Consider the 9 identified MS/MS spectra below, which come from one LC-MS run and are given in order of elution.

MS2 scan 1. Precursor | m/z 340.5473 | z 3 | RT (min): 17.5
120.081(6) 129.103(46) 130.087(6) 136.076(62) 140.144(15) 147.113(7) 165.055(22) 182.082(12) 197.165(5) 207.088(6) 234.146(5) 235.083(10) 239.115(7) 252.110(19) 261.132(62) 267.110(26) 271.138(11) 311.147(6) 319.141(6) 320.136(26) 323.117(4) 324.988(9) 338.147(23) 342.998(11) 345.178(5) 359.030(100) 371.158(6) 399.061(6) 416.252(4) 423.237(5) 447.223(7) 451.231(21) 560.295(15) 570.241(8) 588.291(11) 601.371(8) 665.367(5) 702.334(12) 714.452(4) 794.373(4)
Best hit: KILGKM(+15.99)VSK
Conf.: fairly confident
Matched peaks:
- y1-H2O+, 129.10
- y6-CH4SO+, 601.37
- y1+, 147.11
- y1-NH3+, 130.09
- y6+, 665.37
- y2+, 234.15
- y4-CH4SO+, 416.25
- y7-CH4SO+, 714.45
Another precursor seems to contribute: HEALHNHY [z=3] - y1+ 182.08, b2+ 267.11, y2+ 319.14, b3+ 338.15, b4+ 451.23, y4+ 570.24, b5+ 588.29, b6+ 702.33

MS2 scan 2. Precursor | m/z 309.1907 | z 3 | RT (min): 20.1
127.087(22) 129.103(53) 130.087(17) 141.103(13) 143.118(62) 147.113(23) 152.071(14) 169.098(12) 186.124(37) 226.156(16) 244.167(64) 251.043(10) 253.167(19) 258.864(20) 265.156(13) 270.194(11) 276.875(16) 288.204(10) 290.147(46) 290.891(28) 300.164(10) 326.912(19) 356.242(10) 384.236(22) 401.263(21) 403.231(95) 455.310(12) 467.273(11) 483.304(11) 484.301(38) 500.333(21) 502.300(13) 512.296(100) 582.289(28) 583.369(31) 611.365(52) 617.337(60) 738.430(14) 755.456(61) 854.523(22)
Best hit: AVGRGLQPK
Conf.: confident
Matched peaks:
- y2+, 244.17
- a2+, 143.12
- y7+, 755.46
- y1-H2O+, 129.10
- y1+, 147.11
- y8+, 854.52
- b4+, 384.24
- y1-NH3+, 130.09
- y2-H2O+, 226.16
- y7-NH3+, 738.43
- a4+, 356.24

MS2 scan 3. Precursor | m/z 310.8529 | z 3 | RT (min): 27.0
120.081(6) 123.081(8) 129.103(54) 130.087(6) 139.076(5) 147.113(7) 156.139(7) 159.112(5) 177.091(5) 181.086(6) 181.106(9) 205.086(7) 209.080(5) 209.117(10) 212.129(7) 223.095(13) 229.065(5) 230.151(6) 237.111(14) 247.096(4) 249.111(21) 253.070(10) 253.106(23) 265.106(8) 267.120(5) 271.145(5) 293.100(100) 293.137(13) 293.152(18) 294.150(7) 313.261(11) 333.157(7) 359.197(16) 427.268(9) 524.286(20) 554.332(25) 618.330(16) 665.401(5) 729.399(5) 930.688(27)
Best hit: ALKGGPLM(+15.99)K
Conf.: fairly confident
Matched peaks:
- y1-H2O+, 129.10
- y6-CH4SO+, 554.33
- y6+, 618.33
- b5+, 427.27
- y2+, 294.15
- y1+, 147.11
- y2-CH4SO+, 230.15
- y1-NH3+, 130.09
- y7-NH3+, 729.40

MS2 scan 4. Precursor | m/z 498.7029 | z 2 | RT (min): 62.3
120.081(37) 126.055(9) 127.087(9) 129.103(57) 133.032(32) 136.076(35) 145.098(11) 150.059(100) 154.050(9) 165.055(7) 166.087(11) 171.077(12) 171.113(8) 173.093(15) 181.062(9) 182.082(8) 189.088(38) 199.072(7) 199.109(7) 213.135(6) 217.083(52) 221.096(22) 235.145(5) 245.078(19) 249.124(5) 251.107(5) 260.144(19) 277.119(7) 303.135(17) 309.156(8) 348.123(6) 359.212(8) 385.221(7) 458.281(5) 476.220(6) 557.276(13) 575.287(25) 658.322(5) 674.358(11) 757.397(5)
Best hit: DEFEQPTM
Conf.: fairly confident
Matched peaks:
- y1+, 150.06
- a2+, 217.08
- Imm-F, 120.08
- b2+, 245.08
- y4+, 476.22
- y2+, 251.11

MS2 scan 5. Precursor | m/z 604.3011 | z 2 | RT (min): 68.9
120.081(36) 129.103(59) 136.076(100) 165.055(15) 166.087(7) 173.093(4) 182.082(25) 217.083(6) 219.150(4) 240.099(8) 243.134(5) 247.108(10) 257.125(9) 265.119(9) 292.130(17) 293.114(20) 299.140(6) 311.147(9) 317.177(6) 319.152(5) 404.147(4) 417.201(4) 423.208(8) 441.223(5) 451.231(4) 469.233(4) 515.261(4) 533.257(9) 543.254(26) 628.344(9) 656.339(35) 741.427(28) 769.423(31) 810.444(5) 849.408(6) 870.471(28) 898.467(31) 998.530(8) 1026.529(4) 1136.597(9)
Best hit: REQELLEQY
Conf.: confident
Matched peaks:
- Imm-Y, 136.08
- b5+, 656.34
- b7+, 898.47
- b6+, 769.42
- a7+, 870.47
- a6+, 741.43
- b4+, 543.25
- y1+, 182.08
- y2-NH3+, 293.11
- y2-H2O+, 292.13
- a5+, 628.34
- a8+, 998.53
- b7-NH3++, 441.22
- internal-EL, 243.13
- a4+, 515.26
- b8+, 1026.53

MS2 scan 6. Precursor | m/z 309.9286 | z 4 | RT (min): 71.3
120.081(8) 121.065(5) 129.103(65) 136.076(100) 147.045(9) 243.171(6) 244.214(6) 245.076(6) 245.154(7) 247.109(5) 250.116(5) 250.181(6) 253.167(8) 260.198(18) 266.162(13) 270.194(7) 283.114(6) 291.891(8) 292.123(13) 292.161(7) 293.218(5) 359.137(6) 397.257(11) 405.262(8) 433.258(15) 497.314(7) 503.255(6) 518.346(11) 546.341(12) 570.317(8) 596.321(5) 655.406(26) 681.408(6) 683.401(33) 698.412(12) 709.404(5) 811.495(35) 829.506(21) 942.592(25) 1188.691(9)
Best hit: MYIRYIHKL
Conf.: confident
Matched peaks:
- Imm-Y, 136.08
- y7+, 942.59
- y6+, 829.51
- y2+, 260.20
- internal-YIR, 433.26
- internal-IRYI, 546.34
- y3+, 397.26
- internal-RYIH, 570.32
- y2-NH3+, 243.17
- internal-YIRY, 596.32

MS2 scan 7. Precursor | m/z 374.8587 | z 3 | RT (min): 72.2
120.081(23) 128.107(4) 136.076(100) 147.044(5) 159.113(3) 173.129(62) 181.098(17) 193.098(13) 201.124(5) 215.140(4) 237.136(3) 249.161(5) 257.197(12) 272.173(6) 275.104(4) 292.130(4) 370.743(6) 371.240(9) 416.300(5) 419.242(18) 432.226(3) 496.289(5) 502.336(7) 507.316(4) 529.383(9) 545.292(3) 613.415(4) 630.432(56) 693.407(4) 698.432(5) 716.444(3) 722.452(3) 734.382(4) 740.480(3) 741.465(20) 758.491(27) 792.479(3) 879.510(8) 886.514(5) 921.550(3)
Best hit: MEKDSLPRF
Conf.: fairly confident
Matched peaks:
- Imm-F, 120.08
- y3+, 419.24
- y6+, 734.38

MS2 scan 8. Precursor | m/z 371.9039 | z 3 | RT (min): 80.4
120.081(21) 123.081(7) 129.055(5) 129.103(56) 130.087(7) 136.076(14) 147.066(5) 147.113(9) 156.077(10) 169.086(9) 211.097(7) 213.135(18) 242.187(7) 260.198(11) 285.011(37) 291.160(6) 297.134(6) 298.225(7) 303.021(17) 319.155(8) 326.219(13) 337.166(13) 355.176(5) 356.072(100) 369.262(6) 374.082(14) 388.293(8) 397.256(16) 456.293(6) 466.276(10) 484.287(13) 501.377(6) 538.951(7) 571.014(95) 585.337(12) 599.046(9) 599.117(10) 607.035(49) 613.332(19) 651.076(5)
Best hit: KLQNEIKKL
Conf.: fairly confident
Matched peaks:
- b5+, 613.33
- b4+, 484.29
- a5+, 585.34
- y2+, 260.20
- b4-H2O+, 466.28
- y3+, 388.29
- b2+, 242.19
- y4+, 501.38
- a4+, 456.29

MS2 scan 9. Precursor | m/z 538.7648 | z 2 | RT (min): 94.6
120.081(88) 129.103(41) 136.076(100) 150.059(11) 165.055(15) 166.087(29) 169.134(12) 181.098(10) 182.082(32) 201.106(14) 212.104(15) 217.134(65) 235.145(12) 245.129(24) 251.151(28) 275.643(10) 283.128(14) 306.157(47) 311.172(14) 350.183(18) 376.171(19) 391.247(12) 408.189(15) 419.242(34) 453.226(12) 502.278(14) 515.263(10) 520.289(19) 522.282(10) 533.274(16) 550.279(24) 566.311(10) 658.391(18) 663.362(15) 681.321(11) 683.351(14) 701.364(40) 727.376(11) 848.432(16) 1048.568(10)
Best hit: MPFPAHLTY
Conf.: confident
Matched peaks:
- Imm-Y, 136.08
- Imm-F, 120.08
- internal-PF-CO, 217.13
- internal-PAH, 306.16
- y6+, 701.36
- internal-PAHL, 419.24
- y1+, 182.08
- internal-HL, 251.15
- internal-PFPAH, 550.28
- internal-PF, 245.13
- b3+, 376.17
- internal-PAHLT, 520.29
- y7+, 848.43
- y4+, 533.27
- internal-PFPAHL, 663.36
- y6-H2O+, 683.35
- y2+, 283.13
- a2+, 201.11
- internal-FPAH, 453.23
- b6+, 681.32
- y4-H2O+, 515.26

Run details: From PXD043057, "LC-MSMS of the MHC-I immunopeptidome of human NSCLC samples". In terms of species, the sample is from Homo sapiens. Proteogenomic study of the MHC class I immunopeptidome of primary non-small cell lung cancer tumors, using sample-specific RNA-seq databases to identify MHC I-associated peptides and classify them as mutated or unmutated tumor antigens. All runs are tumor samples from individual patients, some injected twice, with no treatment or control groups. Frozen tumor tissue homogenized in CHAPS lysis buffer; MHC I complexes immunoprecipitated with W6/32 antibody beads, acid-eluted, peptides desalted on C18 stage tips; label-free nanoLC-MS/MS (C18, positive mode) on Q Exactive HF or Orbitrap Exploris 480. Recorded for this sample: material: lung tumor tissue; clinical group: non-small cell lung carcinoma; extract: MHC class I immunoprecipitation (W6/32), eluted peptides. The analysis was done without digesting the sample with a protease.